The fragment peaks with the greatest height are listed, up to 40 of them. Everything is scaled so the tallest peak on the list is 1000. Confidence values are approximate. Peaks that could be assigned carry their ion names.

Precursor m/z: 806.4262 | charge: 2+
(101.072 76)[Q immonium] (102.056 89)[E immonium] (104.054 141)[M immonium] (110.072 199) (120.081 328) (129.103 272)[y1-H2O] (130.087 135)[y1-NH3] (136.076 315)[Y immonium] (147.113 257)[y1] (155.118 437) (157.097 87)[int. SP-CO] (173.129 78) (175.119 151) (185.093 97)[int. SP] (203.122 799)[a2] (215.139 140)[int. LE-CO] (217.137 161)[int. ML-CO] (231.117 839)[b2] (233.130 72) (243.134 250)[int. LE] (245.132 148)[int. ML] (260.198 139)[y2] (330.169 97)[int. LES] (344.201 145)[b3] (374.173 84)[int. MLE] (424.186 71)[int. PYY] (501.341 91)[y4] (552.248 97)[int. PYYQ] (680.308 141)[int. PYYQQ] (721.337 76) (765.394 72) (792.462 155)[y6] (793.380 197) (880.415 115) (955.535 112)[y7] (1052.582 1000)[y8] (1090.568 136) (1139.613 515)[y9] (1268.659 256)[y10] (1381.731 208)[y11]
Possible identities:
1. VMLESPYYQQLIK (almost certain, 99%)
Precursor mass error: +0.0 ppm
Intensity explained: 79%
Backbone bonds with an ion: 9 of 12
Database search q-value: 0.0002
Source protein: Protein kinase, putative (Tb10.70.4100, Q38BR3)
Protein positions: 697-709
Protein's organism: Trypanosoma brucei

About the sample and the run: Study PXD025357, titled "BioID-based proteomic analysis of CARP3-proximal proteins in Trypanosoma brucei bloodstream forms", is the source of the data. The biological material was derived from Trypanosoma brucei. Conditions of this sample: material: cells; time: bloodstream form. Protease: trypsin. Recorded on Q Exactive. Charge deconvolution was applied to those fragments whose charge was readable.